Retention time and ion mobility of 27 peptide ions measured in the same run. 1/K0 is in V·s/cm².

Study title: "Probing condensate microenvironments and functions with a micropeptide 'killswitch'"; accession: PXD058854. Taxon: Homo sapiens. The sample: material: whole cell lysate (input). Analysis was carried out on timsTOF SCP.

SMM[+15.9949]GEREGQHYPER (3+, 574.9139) RT 13.8 min; 1/K0 = 0.832
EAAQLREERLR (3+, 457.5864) RT 14.4 min; 1/K0 = 0.756
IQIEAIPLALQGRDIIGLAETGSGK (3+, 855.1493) RT 56.3 min; 1/K0 = 1.014
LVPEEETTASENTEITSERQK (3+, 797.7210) RT 22.0 min; 1/K0 = 0.995
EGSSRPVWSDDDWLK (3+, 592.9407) RT 38.7 min; 1/K0 = 0.805
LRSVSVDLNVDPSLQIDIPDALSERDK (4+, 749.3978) RT 50.2 min; 1/K0 = 0.995
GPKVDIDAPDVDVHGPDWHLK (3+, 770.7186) RT 37.0 min; 1/K0 = 0.972
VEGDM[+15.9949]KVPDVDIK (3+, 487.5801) RT 31.0 min; 1/K0 = 0.793
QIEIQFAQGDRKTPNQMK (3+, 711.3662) RT 26.9 min; 1/K0 = 0.936
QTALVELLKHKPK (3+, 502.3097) RT 29.0 min; 1/K0 = 0.782
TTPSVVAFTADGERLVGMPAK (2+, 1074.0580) RT 44.9 min; 1/K0 = 1.347
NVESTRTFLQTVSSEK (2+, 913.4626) RT 32.5 min; 1/K0 = 1.148
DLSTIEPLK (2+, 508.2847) RT 33.8 min; 1/K0 = 0.841
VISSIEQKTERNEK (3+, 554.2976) RT 13.1 min; 1/K0 = 0.833
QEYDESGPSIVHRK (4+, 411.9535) RT 15.6 min; 1/K0 = 0.697
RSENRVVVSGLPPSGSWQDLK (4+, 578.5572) RT 35.2 min; 1/K0 = 0.914
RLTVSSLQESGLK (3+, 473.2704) RT 27.4 min; 1/K0 = 0.789
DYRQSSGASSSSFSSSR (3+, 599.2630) RT 13.8 min; 1/K0 = 0.917
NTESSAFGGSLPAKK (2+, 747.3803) RT 19.8 min; 1/K0 = 1.058
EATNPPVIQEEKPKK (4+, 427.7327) RT 15.0 min; 1/K0 = 0.755
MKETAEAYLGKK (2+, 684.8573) RT 16.2 min; 1/K0 = 1.013
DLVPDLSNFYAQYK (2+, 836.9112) RT 50.4 min; 1/K0 = 1.051
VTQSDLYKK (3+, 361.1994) RT 13.0 min; 1/K0 = 0.681
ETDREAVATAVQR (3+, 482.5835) RT 15.7 min; 1/K0 = 0.785
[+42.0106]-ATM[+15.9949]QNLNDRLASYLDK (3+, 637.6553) RT 43.2 min; 1/K0 = 0.872
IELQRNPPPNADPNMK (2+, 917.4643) RT 21.4 min; 1/K0 = 1.105
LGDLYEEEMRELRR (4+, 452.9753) RT 33.9 min; 1/K0 = 0.734